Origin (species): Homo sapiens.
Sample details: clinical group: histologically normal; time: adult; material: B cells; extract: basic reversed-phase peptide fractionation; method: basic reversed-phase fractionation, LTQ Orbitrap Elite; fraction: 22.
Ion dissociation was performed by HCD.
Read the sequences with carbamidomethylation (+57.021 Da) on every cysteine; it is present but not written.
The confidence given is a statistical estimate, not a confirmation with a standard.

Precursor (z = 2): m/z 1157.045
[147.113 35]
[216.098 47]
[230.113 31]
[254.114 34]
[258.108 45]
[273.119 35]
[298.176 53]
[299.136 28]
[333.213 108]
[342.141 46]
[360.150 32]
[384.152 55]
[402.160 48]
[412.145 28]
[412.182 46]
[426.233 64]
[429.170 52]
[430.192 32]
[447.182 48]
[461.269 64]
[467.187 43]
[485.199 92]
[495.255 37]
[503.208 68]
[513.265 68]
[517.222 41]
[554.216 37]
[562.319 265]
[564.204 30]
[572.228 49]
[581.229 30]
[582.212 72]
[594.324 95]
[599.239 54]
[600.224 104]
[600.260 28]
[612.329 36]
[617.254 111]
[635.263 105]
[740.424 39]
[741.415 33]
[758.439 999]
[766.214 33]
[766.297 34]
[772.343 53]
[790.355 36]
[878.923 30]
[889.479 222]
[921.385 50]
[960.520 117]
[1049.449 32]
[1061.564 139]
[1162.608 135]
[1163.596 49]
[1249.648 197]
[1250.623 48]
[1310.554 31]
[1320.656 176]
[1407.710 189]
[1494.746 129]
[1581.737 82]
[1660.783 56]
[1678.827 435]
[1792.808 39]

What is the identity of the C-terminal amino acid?
K, that is, lysine.

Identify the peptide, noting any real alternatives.
TSSSGTNPSSSASTTAMPVTQSVK - 0.99

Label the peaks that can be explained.
- y7, 758.439
- y17, 1678.827
- y5, 562.319
- y8, 889.479
- y12, 1249.648
- y14, 1407.710
- y10, 1061.564
- y11, 1162.608
- y15, 1494.746
- y9, 960.520
- b7-H2O, 617.254
- y3, 333.213
- b7, 635.263
- b6-H2O, 503.208
- internal PVTQS, 513.265
- y4, 461.269
- internal PVTQ, 426.233
- internal PVT, 298.176
- b5-H2O, 402.160
- internal TN, 216.098
- b3-H2O, 258.108
- internal PSSSAS, 517.222
- y7-H2O, 740.424
- internal GTN, 273.119
- y1, 147.113
- y7-NH3, 741.415
- internal SGTN, 360.150
- internal PSSSA, 430.192
- internal TQ, 230.113
- internal NPS, 299.136

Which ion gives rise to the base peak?
At m/z 758.439: y7, corresponding to the last 7 residues (PVTQSVK), charge 1+.

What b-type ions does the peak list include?
b7.

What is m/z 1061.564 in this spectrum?
The m/z 1061.564 peak is y10, meaning the last 10 residues (TAMPVTQSVK), charge 1+.

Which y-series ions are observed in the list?
y1, y3, y4, y5, y7, y8, y9, y10, y11, y12, y14, y15 and y17.